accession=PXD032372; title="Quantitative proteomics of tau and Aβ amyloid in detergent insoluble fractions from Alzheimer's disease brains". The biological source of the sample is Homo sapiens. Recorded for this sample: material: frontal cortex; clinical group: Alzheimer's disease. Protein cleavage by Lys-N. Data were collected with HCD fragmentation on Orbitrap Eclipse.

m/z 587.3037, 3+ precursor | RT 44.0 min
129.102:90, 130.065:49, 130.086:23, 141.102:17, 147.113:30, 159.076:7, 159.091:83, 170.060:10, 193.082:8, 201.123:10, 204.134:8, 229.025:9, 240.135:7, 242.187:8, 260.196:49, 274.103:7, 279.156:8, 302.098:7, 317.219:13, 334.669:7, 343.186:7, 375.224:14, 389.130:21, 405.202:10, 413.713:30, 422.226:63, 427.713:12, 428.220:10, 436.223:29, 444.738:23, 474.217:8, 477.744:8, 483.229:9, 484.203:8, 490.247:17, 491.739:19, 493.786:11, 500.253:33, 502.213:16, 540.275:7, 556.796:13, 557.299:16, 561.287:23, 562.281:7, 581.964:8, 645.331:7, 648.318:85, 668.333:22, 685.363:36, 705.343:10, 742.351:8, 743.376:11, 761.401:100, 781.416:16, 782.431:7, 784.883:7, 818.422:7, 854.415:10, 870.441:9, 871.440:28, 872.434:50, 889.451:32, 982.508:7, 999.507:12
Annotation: 129.10 y_1-H2O+ | 130.09 y_1-NH3+ | 147.11 y_1+ | 159.08 SA internal | 159.09 W immonium | 201.12 LS internal | 242.19 y_2-H2O+ | 260.20 y_2+ | 274.10 SAD internal | 279.16 b_4++ | 302.10 ADD internal | 334.67 b_5-NH3++ | 343.19 b_5++ | 375.22 y_3+ | 389.13 SADD internal | 427.71 b_6-NH3++ | 436.22 b_6++ | 490.25 y_4+ | 491.74 b_7-NH3++ | 500.25 b_7++ | 540.28 b_4-NH3+ | 556.80 b_8++ | 557.30 b_4+ | 561.29 y_5+ | 648.32 y_6+ | 668.33 b_5-NH3+ | 685.36 b_5+ | 742.35 b_12-NH3++ | 761.40 y_7+ | 854.42 b_6-NH3+ | 871.44 b_6+ | 872.43 y_8-NH3+ | 889.45 y_8+ | 999.51 b_7+
Best candidate: [Carbamidomethyl]-KEKNQWQLSADDLK, probability 45%; alternatively KEK[Carbamidomethyl]NQWQLSADDLK, probability 20%; alternatively KE[Carbamidomethyl]KNQWQLSADDLK, probability 5%
Localization is not certain.
Precursor neutral mass: 1758.889 Da